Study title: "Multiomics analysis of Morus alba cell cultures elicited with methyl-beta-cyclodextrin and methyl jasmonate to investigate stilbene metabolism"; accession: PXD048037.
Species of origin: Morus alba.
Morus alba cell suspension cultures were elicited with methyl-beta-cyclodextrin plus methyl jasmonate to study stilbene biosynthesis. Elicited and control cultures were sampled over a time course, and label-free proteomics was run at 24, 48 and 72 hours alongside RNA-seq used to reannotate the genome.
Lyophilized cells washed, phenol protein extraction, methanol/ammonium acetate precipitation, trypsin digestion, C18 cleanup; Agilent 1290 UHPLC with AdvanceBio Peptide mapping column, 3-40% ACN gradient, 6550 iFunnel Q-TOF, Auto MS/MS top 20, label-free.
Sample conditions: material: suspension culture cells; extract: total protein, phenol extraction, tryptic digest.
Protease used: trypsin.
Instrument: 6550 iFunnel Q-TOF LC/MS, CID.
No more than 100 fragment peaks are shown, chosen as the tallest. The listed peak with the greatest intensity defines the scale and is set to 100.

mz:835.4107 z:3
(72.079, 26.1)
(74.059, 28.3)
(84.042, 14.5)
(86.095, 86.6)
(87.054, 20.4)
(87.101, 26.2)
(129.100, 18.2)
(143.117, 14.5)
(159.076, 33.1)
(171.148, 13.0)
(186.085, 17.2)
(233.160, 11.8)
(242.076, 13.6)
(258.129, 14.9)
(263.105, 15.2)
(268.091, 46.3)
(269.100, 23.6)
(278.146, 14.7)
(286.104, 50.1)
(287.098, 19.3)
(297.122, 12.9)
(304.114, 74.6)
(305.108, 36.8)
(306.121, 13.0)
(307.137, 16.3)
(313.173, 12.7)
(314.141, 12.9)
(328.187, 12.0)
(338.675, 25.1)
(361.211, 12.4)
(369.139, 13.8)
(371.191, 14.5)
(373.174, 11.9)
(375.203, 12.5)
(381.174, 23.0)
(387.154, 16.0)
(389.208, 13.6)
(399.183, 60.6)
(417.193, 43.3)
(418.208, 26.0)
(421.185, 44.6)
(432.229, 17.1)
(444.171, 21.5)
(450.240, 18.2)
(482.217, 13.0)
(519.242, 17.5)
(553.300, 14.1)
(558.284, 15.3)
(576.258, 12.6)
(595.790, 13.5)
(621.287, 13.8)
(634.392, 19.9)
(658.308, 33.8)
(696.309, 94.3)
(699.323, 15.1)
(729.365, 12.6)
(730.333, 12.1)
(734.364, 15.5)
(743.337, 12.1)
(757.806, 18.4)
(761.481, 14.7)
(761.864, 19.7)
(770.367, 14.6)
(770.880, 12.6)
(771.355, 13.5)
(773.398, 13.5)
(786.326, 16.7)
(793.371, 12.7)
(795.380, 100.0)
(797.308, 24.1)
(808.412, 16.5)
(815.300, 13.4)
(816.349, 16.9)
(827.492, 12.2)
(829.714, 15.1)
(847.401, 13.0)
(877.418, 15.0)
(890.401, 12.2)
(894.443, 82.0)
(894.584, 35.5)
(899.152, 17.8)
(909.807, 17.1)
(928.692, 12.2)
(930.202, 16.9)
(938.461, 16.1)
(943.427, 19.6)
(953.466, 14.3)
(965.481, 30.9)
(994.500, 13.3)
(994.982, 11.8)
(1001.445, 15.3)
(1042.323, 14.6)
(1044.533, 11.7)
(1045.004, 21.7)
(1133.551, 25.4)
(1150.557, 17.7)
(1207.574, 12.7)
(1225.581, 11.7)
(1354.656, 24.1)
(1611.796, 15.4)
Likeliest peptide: no reliable match
Neutral mass: 2503.210 Da